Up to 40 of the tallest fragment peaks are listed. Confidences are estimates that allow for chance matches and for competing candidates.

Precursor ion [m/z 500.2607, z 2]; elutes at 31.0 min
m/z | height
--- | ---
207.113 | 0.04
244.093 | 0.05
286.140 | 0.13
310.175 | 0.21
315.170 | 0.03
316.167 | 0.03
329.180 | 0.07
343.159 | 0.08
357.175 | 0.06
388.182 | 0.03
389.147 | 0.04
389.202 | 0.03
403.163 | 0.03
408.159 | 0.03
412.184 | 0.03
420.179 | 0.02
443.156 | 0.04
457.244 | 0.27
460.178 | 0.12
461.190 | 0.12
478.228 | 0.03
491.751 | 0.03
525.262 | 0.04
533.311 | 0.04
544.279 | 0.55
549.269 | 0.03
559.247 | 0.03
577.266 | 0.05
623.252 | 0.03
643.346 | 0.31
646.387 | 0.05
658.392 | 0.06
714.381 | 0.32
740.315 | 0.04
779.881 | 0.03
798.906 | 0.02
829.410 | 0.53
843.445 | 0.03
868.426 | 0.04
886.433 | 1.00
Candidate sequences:
* LGDAVSFYK (99%)
Formula: C47H70N10O14
Monoisotopic mass: 998.5073 Da
Precursor error: -0.4 ppm
Share of listed intensity explained: 78%
Precursor neutral mass: 998.507 Da
Order taken from the database: Y8-K9
Assigned peaks:
- 244.093: GDA internal
- 286.140: b(3)
- 310.175: y(2)
- 329.180: a(4)
- 343.159: GDAV internal
- 357.175: b(4)
- 457.244: y(3)
- 491.751: precursor-17^2+
- 525.262: b(6)-18
- 544.279: y(4)
- 643.346: y(5)
- 714.381: y(6)
- 829.410: y(7)
- 868.426: y(8)-18
- 886.433: y(8)

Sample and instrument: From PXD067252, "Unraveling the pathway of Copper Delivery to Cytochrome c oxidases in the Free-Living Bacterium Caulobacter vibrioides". Source organism: Caulobacter vibrioides NA1000. Enzyme: trypsin. The instrument in this experiment was timsTOF Pro.